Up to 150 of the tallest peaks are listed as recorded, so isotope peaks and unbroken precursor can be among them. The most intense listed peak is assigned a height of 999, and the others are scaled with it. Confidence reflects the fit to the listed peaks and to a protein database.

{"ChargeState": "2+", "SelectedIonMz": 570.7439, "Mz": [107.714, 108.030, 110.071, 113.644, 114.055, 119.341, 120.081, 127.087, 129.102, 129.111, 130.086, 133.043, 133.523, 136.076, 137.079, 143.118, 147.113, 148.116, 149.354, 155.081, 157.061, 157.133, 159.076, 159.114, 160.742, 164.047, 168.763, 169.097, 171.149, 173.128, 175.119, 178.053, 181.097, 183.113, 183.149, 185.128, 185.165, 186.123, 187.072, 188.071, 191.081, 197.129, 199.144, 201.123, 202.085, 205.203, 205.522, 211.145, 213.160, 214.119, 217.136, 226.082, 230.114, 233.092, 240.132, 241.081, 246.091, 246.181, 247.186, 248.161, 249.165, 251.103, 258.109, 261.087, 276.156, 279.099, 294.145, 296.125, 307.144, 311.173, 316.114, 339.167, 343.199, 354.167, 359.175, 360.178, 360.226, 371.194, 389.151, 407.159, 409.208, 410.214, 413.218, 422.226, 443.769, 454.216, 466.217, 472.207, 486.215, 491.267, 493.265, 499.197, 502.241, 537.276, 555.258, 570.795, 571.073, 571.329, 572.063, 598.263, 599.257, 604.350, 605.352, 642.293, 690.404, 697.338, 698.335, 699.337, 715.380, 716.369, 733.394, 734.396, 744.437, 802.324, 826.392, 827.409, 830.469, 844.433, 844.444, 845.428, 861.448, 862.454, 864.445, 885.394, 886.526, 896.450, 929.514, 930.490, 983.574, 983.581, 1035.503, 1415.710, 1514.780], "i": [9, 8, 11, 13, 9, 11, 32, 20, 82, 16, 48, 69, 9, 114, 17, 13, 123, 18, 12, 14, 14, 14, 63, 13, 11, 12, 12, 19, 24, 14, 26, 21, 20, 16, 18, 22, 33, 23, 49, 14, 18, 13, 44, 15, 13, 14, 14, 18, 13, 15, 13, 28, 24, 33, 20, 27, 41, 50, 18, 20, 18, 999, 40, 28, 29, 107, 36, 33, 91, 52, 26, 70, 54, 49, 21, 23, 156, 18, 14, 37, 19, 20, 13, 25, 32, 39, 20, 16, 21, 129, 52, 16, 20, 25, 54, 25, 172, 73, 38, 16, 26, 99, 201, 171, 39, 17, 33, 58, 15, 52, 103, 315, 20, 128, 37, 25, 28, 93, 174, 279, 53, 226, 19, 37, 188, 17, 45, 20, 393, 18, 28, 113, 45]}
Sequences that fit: {"[Glu->pyro-Glu]-ENLC[Carbamidomethyl]STFC[Carbamidomethyl]K": "toss-up"}
Peak labels:
147.113 y1 +K
307.144 y2 +C[Carbamidomethyl]
454.216 y3 +F
555.258 y4 +T
642.293 y5 +S
802.324 y6 +C[Carbamidomethyl]
226.082 b2 +[Glu->pyro-Glu]-EN
339.167 b3 +L
499.197 b4 +C[Carbamidomethyl]
129.102 y1-H2O
130.086 y1-NH3
311.173 a3
120.081 Imm-F
133.043 Imm-C(cam)
148.116 y1 isotope

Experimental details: The study covers Homo sapiens and Mus musculus. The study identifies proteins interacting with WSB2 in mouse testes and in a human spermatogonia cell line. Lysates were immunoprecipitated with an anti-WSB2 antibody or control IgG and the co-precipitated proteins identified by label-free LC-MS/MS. Conditions of this sample: material: spermatogonia cell line lysate; treatment: control IgG pull-down. The peptides result from digestion with trypsin. Recorded on Orbitrap Fusion Lumos. Note that fragments of known charge are reported as if singly charged.